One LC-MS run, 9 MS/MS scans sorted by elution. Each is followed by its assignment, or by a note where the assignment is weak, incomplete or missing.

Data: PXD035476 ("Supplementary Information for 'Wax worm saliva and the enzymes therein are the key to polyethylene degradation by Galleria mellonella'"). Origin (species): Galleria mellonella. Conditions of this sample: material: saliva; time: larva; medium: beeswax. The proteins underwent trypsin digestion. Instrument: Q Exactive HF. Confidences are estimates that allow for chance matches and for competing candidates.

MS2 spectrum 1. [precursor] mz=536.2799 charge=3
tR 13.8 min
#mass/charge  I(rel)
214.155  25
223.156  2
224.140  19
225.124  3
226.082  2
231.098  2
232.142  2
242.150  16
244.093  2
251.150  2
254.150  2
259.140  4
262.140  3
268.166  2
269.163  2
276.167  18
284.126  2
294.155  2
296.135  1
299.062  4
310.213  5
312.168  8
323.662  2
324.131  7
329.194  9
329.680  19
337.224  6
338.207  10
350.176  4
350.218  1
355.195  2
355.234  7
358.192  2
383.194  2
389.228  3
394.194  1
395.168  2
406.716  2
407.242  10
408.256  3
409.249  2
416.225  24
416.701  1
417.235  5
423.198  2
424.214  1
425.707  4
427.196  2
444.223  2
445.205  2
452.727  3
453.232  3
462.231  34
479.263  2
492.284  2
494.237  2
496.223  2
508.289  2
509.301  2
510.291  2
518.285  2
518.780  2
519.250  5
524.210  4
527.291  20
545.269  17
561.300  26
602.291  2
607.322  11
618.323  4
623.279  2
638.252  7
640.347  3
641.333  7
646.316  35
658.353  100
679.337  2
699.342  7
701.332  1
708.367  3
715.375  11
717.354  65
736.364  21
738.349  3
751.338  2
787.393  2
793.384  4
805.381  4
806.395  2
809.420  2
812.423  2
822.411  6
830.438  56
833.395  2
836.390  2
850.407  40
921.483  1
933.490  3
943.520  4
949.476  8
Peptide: LVH(cam)EAENVPVGETR
Certainty: tentative, 40%
Alternative assignments: (cam)-LVHEAENVPVGETR (doubtful, 30%)
Same sequence; the site is what is uncertain.
Peaks accounted for for the leading candidate:
y6	658.353
b7	850.407
y4	462.231
y5	561.300
b6	736.364
y6++	329.680
y2	276.167
b5	607.322
b3	407.242
b8	949.476
y6-NH3	641.333
a7	822.411
y2-NH3	259.140
int. H(cam)EAE	524.210
b7++	425.707
b3-H2O	389.228
y6-H2O	640.347
a6	708.367
int. PVGE	383.194
int. PVG	254.150
int. H(cam)EA	395.168
y4-NH3	445.205
int. VH(cam)E	423.198
int. VH(cam)EA	494.237
y4-H2O	444.223
b7-H2O++	416.701
a8	921.483

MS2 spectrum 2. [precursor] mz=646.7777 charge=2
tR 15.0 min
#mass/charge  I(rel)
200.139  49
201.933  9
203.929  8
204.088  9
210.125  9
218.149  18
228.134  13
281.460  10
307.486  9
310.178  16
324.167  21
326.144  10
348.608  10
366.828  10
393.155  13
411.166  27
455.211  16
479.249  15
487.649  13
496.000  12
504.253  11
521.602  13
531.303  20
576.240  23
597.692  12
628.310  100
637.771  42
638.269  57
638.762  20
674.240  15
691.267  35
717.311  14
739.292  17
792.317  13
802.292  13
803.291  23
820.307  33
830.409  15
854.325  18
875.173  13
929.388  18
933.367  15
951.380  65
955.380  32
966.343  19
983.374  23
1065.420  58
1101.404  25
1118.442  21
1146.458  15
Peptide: QVNPDDEYYK plus a sodium ion in place of a proton (+21.982 Da), site not determined
Certainty: fairly confident, 90%
Peaks accounted for:
y7	951.380
y8	1065.420
p-NH3++	638.269
a2	200.139
p-H2O++	637.771
b6	691.267
b7	820.307
a8	955.380
b8	983.374
b5	576.240
b7-NH3	803.291
a9	1118.442
b3-H2O	324.167
b8-NH3	966.343
y6	854.325
y2	310.178
y7-H2O	933.367
b6-NH3	674.240
b9	1146.458
y5	717.311
a7	792.317
b7-H2O	802.292
b2	228.134
b2-H2O	210.125

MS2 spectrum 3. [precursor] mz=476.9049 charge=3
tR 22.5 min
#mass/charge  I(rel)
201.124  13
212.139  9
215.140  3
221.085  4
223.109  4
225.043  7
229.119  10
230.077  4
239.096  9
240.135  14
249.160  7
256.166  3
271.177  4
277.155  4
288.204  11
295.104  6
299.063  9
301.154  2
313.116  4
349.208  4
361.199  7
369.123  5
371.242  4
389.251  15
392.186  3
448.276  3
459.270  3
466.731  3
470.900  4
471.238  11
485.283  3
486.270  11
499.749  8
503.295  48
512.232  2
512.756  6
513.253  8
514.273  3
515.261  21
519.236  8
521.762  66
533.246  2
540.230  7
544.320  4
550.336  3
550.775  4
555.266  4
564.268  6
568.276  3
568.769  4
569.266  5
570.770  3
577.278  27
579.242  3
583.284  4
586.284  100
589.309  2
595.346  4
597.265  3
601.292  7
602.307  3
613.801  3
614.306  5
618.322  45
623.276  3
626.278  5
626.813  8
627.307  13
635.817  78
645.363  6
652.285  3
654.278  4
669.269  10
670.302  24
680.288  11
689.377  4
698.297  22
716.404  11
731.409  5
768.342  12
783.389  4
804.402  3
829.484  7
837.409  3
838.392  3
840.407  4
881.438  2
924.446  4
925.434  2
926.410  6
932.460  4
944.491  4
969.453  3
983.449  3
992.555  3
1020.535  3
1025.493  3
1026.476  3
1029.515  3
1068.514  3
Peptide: GTVETSTIDNTIR with a sodium ion in place of a proton (+21.982 Da); the site is not settled
Certainty: fairly confident, 90%
Peaks accounted for:
y10++	586.284
y11++	635.817
y4	503.295
y5	618.322
y10-H2O++	577.278
a7	670.302
b7	698.297
y3	389.251
b3-H2O	240.135
y11-NH3++	627.307
int. TV	201.124
y2	288.204
b7-H2O	680.288
y4-NH3	486.270
int. ID	229.119
y11-H2O++	626.813
y5-NH3	601.292
b9	926.410
y6	731.409
p-H2O+++	470.900
y2-NH3	271.177
y3-H2O	371.242
int. DN	230.077
y4-H2O	485.283
y9	1020.535
int. TI	215.140
b6-H2O	579.242
y5-NH3++	301.154

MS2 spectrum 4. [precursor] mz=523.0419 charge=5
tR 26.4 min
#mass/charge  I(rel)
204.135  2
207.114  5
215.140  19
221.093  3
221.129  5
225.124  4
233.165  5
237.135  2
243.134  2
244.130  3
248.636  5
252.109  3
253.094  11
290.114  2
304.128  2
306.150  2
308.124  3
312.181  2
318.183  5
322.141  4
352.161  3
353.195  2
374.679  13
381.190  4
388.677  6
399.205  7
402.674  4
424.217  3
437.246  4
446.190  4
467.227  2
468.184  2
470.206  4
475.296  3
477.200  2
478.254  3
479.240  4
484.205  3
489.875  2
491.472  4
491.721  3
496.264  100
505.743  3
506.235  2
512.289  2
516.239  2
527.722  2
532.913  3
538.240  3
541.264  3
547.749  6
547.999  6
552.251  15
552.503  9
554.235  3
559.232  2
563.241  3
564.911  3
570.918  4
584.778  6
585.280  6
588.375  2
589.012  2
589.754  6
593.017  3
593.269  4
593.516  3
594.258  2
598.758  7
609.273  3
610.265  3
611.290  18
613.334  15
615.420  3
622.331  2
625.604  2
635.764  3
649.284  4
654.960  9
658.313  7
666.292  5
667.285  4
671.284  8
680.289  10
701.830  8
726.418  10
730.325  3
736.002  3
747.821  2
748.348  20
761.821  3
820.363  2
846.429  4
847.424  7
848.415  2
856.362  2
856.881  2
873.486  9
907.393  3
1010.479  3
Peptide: ELYGSVHNN(deam)GHSFSAYVHDPSHR
Certainty: leaning, 80%
Alternative assignments: ELYGSVHN(deam)NGHSFSAYVHDPSHR (doubtful, 15%)
Same sequence; the site is what is uncertain.
Peaks accounted for for the leading candidate:
y4	496.264
y6	748.348
a2	215.140
y5	611.290
y6++	374.679
int. HD	253.094
y17+++	654.960
y12++	701.830
y11++	658.313
y7	847.424
y10++ iso1	585.280
y10++	584.778
y4++	248.636
b2-H2O	225.124
int. GSVH	381.190
y4-NH3	479.240
int. SFS	322.141
int. YGS	308.124
int. YG	221.093
y16+++	609.273
y4-H2O	478.254
y8	1010.479
y20+++	736.002
y8++	505.743
y9++	541.264
int. VHD	352.161
int. GSV	244.130
y14+++	532.913
int. HN	252.109
y7++	424.217
b2	243.134
int. SFS-H2O	304.128
int. VH	237.135
int. YGS-H2O	290.114
y2	312.181
y5-NH3	594.258
y5++	306.150

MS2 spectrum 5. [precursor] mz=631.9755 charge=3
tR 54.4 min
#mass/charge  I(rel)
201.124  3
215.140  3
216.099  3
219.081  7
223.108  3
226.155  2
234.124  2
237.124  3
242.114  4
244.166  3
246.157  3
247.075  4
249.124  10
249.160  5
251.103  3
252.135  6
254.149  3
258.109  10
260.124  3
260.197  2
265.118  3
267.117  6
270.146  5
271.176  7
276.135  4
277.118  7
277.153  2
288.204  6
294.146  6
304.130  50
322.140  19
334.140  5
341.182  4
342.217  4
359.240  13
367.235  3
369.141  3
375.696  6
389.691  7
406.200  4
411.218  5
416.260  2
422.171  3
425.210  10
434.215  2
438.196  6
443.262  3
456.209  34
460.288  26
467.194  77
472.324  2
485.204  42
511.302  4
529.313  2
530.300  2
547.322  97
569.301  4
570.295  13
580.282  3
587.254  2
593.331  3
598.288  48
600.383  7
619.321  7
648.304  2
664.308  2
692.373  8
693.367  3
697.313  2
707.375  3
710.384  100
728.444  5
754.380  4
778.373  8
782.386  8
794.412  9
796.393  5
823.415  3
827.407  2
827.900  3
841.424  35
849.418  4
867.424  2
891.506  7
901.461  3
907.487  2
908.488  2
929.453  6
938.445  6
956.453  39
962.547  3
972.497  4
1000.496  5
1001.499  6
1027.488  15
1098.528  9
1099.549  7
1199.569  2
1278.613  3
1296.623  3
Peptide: (cam)-YTYIPTAADMYSTALR
Certainty: leaning, 75%
Peaks accounted for:
y6	710.384
y5	547.322
b3-H2O	467.194
b2-H2O	304.130
b4	598.288
b3	485.204
y8	956.453
y7	841.424
int. PTAAD	456.209
y4	460.288
b2	322.140
y9	1027.488
y3	359.240
a4	570.295
int. AAD	258.109
y10	1098.528
b6-H2O	778.373
y6-H2O	692.373
y2-NH3	271.176
int. DM-CO	219.081
y2	288.204
a2	294.146
int. PTA-H2O	252.135
b6	796.393
int. YI-CO	249.160
int. PTA	270.146
int. PTAA	341.182
int. STA-H2O	242.114
int. DM	247.075
b7-H2O	849.418
y3-NH3	342.217
int. TY	265.118
int. TY-CO	237.124
y7-H2O	823.415
y4-NH3	443.262
int. STA	260.124
y12-H2O	1278.613
y12	1296.623
b4-H2O	580.282
int. YS-CO	223.108
int. YS	251.103
y11	1199.569
b7	867.424
y5-H2O	529.313
int. PTAADM	587.254
int. YI	277.153

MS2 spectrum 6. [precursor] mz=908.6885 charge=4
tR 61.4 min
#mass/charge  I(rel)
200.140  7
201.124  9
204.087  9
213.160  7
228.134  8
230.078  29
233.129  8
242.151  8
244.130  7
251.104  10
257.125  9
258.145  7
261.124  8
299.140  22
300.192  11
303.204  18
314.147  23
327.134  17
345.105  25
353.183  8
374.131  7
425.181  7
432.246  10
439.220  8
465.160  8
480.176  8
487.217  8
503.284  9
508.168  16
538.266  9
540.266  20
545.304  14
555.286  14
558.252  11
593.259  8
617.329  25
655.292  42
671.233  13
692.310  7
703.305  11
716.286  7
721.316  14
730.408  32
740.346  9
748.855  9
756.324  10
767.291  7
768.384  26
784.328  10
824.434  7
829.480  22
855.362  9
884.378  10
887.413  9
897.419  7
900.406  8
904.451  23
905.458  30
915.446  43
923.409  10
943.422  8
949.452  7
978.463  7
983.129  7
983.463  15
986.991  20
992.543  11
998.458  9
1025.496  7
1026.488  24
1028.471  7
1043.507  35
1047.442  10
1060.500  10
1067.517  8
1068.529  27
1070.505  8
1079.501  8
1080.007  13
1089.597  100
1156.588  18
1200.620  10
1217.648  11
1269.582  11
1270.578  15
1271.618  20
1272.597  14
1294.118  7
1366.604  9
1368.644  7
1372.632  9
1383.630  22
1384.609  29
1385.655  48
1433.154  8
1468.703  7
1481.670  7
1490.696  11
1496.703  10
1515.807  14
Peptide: NAQQLVLDYSDNIYYYGEDKQPYVINAEGVK with a sodium ion in place of a proton (+21.982 Da); the site is not settled
Certainty: fairly confident, 90%
Peaks accounted for:
y10	1089.597
y7	730.408
y16++	905.458
y18++	1068.529
y6	617.329
y26+++	1026.488
b3	314.147
b8	904.451
b12	1383.630
y8	829.480
y17++	986.991
y3	303.204
b11 iso1	1270.578
b5	555.286
y10++	545.304
b11	1269.582
y11	1217.648
y9	992.543
y4	432.246
b13	1496.703
y11-NH3	1200.620
y5	503.284
b5-NH3	538.266
b12-NH3	1366.604
int. YGED	465.160
int. YSDN	480.176
y24++	1433.154
b9	1067.517
a13	1468.703
b4-NH3	425.181

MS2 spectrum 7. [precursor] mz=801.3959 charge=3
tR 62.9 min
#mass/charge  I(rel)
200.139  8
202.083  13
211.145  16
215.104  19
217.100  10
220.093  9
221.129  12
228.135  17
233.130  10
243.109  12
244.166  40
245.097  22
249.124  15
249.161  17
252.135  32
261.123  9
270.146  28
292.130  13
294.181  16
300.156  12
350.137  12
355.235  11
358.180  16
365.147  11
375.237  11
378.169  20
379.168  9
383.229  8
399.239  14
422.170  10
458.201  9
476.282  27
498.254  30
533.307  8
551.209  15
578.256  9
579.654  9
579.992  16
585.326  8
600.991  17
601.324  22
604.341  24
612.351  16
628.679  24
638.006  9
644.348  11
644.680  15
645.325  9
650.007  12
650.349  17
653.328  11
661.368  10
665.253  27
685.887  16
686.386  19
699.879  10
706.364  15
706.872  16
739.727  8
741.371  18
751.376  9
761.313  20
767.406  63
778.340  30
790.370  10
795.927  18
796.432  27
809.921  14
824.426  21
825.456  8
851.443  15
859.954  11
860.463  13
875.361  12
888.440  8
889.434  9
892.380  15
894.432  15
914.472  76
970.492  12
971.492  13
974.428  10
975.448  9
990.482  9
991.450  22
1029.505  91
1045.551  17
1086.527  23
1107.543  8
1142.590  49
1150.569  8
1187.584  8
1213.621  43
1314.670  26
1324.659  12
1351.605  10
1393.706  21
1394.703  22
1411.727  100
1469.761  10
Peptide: NSYE(cam)NLNVPTALDFYQTSLR
Certainty: leaning, 65%
Peaks accounted for:
y12	1411.727
y8	1029.505
y7	914.472
y6	767.406
y9	1142.590
y10	1213.621
int. PTA-H2O	252.135
b6	778.340
int. PTALD	498.254
int. PTA	270.146
b5	665.253
y4	476.282
y11	1314.670
y5	604.341
y12-NH3	1394.703
b8	991.450
y12-H2O	1393.706
b6-NH3	761.313
int. NL	228.135
y12++ iso1	706.872
b7	892.380
b4	551.209
y12++	706.364
int. YQ	292.130
y15-H2O++	860.463
b2	202.083
b7-NH3	875.361
int. YE(cam)	350.137
int. ALD	300.156
y3	375.237
b3	365.147
b8-NH3	974.428
int. PTALDF	645.325
int. NL-CO	200.139
int. PTAL	383.229

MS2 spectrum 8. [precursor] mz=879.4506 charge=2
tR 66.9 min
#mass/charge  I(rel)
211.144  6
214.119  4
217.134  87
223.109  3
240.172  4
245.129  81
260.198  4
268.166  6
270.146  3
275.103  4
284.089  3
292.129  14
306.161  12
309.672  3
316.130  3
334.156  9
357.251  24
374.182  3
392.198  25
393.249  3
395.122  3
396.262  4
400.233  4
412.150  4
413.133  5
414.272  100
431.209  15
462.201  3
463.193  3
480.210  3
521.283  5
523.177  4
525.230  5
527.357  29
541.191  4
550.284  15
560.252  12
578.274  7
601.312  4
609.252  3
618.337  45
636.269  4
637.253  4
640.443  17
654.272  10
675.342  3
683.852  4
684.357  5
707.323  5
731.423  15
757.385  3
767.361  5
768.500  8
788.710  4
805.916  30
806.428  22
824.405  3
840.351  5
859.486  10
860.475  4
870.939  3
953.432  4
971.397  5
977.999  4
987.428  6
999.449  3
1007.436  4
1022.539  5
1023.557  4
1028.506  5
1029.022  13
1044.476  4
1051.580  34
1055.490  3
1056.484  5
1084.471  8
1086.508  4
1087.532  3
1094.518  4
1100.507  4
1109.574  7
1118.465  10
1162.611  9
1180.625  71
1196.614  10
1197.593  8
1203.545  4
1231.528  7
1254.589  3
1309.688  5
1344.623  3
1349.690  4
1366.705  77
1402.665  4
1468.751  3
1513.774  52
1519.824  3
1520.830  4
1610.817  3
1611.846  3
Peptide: FPFWEN(-nh3)GEQLIGPLK
Certainty: leaning, 70%
Peaks accounted for:
y4	414.272
a2	217.134
b2	245.129
y12	1366.705
y11	1180.625
y13	1513.774
y10	1051.580
y14++	805.916
y5	527.357
b3	392.198
y3	357.251
y6	640.443
a4	550.284
int. PFW	431.209
int. PFWE	560.252
int. FW-CO	306.161
b9	1118.465
y11-H2O	1162.611
int. FW	334.156
y7	768.500
b4	578.274
int. PL	211.144
int. IGP	268.166
y12++ iso1	684.357
b5	707.323
int. EN(-nh3)GE	413.133
y2	260.198
y12++	683.852
int. N(-nh3)GEQ	412.150
y4-H2O	396.262
b11	1344.623
y12-NH3++	675.342
y13++	757.385
y14	1610.817
p-NH3++	870.939
int. WE	316.130
int. EN(-nh3)G	284.089

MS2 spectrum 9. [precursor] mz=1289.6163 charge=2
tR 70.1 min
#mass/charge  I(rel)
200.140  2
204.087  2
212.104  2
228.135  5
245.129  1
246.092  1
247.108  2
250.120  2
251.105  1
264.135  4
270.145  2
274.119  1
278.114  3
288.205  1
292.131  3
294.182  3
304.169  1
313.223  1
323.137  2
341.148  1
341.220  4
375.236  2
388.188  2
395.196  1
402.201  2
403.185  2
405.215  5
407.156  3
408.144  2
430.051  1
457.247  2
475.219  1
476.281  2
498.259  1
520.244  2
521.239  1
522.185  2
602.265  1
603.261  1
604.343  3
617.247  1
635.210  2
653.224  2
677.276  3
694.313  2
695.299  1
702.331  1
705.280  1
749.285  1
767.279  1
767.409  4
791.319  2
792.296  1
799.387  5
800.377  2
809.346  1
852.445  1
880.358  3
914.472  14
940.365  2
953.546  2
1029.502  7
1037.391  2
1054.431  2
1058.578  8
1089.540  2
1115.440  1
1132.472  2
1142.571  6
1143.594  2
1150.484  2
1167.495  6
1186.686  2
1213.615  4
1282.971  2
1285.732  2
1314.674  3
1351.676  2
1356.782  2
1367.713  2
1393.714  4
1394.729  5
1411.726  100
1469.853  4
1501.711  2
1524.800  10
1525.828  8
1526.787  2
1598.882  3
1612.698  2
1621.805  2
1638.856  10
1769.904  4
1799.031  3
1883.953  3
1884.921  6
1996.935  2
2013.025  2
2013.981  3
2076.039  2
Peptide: SSINYEN(deam)MNIPTALDFYQTSLR
Certainty: fairly confident, 95%
Elemental formula: C113H172N28O39S; Calculated monoisotopic mass: 2577.2057 Da; Explained intensity: 67%; Bond coverage: 17 of 21; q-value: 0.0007
Peaks accounted for:
y12	1411.726
y7	914.472
y14	1638.856
y13	1524.800
y8	1029.502
b10	1167.495
y16	1884.921
y9	1142.571
y12-H2O iso1	1394.729
int. IN	228.135
y12-H2O	1393.714
y15	1769.904
y10	1213.615
int. YQ-CO	264.135
y6	767.409
y5	604.343
int. YQ	292.131
y17	2013.981
b6-NH3	677.276
int. NY	278.114
y11	1314.674
int. NYE	407.156
y14-NH3	1621.805
b7-H2O	791.319
b3-H2O	270.145
int. NY-CO	250.120
y17-NH3	1996.935
y4	476.281
int. NYEN(deam)	522.185
int. YEN(deam)	408.144
y3	375.236
b4	402.201
b9-NH3	1037.391
b6	694.313
b9	1054.431
b8	940.365
b10-NH3	1150.484
int. IN-CO	200.140
int. INYE	520.244
b7	809.346
int. MN	246.092
b7-NH3	792.296
int. PTALD	498.259
y2	288.205